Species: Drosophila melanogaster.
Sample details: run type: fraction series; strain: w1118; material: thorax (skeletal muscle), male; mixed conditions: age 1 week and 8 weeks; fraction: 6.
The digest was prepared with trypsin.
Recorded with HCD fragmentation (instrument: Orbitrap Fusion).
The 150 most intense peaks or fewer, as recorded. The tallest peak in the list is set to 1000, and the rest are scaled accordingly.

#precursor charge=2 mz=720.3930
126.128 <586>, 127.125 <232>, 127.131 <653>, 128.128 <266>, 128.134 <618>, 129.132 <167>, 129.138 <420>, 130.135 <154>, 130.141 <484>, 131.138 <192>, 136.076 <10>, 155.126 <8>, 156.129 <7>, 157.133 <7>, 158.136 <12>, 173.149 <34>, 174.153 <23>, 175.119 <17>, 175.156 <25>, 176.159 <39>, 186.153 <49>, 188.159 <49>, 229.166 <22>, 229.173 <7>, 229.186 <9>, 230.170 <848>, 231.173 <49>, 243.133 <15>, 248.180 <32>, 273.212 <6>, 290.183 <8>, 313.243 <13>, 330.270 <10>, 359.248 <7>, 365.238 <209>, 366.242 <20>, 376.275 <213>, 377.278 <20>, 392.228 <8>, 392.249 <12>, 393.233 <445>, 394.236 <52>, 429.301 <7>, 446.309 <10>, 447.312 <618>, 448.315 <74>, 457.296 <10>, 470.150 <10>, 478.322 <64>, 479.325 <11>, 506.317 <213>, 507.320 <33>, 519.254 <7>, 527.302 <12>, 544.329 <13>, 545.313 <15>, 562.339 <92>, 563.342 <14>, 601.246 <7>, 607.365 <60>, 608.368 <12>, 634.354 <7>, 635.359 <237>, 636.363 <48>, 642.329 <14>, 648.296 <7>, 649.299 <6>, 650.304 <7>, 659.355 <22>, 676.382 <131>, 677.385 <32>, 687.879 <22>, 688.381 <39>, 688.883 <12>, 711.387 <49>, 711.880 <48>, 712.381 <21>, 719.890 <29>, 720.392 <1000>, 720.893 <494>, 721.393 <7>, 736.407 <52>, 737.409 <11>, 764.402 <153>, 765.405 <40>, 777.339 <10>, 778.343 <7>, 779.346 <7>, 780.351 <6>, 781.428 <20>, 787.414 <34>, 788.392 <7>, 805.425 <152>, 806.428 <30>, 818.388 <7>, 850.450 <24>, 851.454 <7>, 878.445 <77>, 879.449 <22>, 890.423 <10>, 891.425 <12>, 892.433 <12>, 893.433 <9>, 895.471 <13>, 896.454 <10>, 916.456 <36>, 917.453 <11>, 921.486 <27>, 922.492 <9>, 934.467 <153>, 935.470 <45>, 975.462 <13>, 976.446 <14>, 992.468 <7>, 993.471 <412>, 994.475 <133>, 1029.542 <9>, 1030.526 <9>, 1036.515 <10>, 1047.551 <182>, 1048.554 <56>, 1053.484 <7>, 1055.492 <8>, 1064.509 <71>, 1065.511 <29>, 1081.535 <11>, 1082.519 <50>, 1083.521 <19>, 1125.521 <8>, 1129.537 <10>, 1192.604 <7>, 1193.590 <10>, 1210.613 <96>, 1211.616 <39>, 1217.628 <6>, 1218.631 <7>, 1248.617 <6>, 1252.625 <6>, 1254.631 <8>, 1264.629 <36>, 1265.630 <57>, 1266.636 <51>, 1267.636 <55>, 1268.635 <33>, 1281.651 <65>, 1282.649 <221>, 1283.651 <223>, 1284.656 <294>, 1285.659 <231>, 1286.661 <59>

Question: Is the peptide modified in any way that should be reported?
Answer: Yes, this peptide has a TMT 6/10/11-plex tag on the N-terminus and a TMT 6/10/11-plex tag on K8.

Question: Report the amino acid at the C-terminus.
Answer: K, that is, lysine.

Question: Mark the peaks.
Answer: {"376.28": "y1", "447.31": "y2", "562.34": "y3", "676.38": "y4", "805.43": "y5", "934.47": "y6", "1047.55": "y7", "393.23": "b1", "506.32": "b2", "635.36": "b3", "764.40": "b4", "878.45": "b5", "993.47": "b6", "1064.51": "b7", "359.25": "y1-NH3", "429.30": "y2-H2O", "544.33": "y3-H2O", "545.31": "y3-NH3", "659.36": "y4-NH3", "787.41": "y5-H2O", "788.39": "y5-NH3", "916.46": "y6-H2O", "1029.54": "y7-H2O", "1030.53": "y7-NH3", "975.46": "b6-H2O", "976.45": "b6-NH3", "365.24": "a1", "478.32": "a2", "607.37": "a3", "736.41": "a4", "850.45": "a5", "1036.52": "a7", "711.39": "precursor-H2O 2+", "720.39": "precursor 2+", "243.13": "internal LE", "136.08": "imm. Y", "230.17": "whole tag", "126.13": "tag reporter", "127.13": "tag reporter", "127.13": "tag reporter", "128.13": "tag reporter", "128.13": "tag reporter", "129.13": "tag reporter", "129.14": "tag reporter", "130.14": "tag reporter", "130.14": "tag reporter", "131.14": "tag reporter", "231.17": "whole tag iso1", "366.24": "a1 iso1", "377.28": "y1 iso1", "394.24": "b1 iso1", "448.32": "y2 iso1", "479.33": "a2 iso1", "507.32": "b2 iso1", "563.34": "y3 iso1", "608.37": "a3 iso1", "636.36": "b3 iso1", "677.39": "y4 iso1", "720.89": "precursor 2+ iso1", "721.39": "precursor 2+ iso2", "737.41": "a4 iso1", "765.41": "b4 iso1", "806.43": "y5 iso1", "851.45": "a5 iso1", "879.45": "b5 iso1", "917.45": "y6-H2O iso1", "935.47": "y6 iso1", "994.48": "b6 iso1", "1048.55": "y7 iso1", "1065.51": "b7 iso1"}

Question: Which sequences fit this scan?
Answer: [TMT6plex]-YLEENDAK[TMT6plex] - 0.99

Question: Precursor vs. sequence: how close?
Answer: A theoretical m/z of 720.3928 puts the error at +0.3 ppm.

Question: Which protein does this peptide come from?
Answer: Peroxin-19 (CG5325-RA, H0RND5), residues 213 to 220; it is shared, with other genes numbering 1.